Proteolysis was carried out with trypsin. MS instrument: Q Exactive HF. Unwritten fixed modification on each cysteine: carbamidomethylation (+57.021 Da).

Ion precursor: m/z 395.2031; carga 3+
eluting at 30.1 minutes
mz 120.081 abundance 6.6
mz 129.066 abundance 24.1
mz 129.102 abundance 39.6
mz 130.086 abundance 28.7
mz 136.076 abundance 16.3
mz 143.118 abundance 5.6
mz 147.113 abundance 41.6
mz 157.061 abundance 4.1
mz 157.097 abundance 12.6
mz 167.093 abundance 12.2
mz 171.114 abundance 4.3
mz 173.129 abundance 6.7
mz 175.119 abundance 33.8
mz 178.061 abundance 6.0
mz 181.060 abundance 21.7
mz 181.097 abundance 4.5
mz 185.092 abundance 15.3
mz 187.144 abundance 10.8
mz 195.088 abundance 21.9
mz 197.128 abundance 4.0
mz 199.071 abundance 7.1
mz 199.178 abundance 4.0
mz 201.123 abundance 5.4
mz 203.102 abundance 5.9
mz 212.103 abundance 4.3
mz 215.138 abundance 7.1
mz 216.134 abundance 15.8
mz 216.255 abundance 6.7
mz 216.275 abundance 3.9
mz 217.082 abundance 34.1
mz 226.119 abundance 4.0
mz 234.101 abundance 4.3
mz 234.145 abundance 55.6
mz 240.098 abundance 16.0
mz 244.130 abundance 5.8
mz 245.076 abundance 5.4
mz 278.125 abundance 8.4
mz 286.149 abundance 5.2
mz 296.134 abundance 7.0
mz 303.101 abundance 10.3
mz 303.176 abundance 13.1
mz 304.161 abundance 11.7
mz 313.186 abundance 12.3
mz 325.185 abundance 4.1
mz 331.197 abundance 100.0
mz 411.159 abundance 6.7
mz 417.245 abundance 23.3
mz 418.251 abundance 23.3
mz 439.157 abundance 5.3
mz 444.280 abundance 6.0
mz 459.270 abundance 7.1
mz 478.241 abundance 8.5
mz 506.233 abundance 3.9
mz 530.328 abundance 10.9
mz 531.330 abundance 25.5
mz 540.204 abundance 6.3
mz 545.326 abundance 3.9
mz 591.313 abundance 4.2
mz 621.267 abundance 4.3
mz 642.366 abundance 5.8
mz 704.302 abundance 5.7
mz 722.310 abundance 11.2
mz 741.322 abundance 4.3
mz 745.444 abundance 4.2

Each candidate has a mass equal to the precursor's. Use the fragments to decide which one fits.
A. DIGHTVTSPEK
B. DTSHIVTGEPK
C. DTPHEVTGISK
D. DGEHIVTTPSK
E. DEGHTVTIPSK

Result: E, DEGHTVTIPSK. Count of matched b and y ions: 3 for A, 2 for B, 3 for C, 5 for D and 9 for E.

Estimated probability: 99%
What each peak is: y1-H2O at 129.10; y1-NH3 at 130.09; y1 at 147.11; y3-H2O^2+ at 157.10; int. GH-CO at 167.09; int. TV-CO at 173.13; int. PS at 185.09; int. TI-CO at 187.14; int. GH at 195.09; int. TI-H2O at 197.13; int. TV at 201.12; int. TI at 215.14; y2-H2O at 216.13; a2 at 217.08; y2 at 234.15; b2 at 245.08; int. GHT-H2O at 278.13; int. GHT at 296.13; y3-H2O at 313.19; y3 at 331.20; a4 at 411.16; b4 at 439.16; y4 at 444.28; b5 at 540.20; y5 at 545.33; b6-H2O at 621.27; b7-H2O at 722.31; y7 at 745.44